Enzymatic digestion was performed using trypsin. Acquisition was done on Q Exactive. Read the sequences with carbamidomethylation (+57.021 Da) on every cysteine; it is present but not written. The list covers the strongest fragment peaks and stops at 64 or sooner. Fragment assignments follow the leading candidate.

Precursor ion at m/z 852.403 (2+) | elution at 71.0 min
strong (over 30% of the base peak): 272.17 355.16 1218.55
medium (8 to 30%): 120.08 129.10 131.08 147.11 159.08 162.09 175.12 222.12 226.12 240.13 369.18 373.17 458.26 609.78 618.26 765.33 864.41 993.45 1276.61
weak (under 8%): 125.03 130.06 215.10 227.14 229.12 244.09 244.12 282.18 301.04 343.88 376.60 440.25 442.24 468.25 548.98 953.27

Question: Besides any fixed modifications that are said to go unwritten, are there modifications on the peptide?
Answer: No.

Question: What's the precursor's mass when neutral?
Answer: 1702.791 Da = 2 × (m/z − 1.00728).

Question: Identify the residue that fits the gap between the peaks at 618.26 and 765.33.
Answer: The step is 147.07; phenylalanine (F) has residue mass 147.07 and matches it.

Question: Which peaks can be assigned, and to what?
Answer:
  1218.55 y10
  272.17 y2
  355.16 b4-H2O
  373.17 b4
  159.08 b2
  765.33 y6
  864.41 y7
  226.12 int. PQ
  240.13 b3-H2O
  993.45 y8
  618.26 y5
  175.12 y1
  609.78 y10++
  120.08 imm F
  131.08 a2
  215.10 int. VD
  468.25 b5-H2O
  229.12 int. DL

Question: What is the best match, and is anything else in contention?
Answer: GTVDLPQEVFGCEPR
How sure: very high

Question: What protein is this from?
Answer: Large ribosomal subunit protein uL4 (rplD, A0A0K2G9L7), residues 15 to 29.

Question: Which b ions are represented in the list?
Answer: b2 and b4.